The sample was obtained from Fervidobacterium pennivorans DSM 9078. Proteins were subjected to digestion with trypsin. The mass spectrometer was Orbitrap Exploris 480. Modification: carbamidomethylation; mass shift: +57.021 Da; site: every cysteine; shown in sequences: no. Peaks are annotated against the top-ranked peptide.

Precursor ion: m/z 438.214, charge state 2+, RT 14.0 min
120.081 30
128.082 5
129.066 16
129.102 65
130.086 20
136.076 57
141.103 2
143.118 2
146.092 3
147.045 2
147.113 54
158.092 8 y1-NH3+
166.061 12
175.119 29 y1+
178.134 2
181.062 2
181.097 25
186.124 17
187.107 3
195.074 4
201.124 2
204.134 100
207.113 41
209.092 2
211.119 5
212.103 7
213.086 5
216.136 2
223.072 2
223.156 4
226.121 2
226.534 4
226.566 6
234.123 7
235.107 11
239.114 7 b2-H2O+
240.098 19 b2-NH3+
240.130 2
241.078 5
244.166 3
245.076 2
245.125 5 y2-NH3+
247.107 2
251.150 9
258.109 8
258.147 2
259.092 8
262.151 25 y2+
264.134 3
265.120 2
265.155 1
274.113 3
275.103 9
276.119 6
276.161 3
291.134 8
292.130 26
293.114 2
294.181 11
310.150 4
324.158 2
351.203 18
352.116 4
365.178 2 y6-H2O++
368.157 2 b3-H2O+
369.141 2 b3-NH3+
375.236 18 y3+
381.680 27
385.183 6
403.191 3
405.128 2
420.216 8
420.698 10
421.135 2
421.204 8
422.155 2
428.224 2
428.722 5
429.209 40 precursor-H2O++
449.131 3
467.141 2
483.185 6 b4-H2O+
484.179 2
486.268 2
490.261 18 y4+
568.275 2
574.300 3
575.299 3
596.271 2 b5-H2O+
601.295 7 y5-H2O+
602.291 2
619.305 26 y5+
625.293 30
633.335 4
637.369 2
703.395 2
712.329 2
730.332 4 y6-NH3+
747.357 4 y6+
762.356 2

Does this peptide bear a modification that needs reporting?
No, none to report.

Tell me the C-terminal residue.
Arginine (R).

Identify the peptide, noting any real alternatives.
1. QQEDISR | 0.99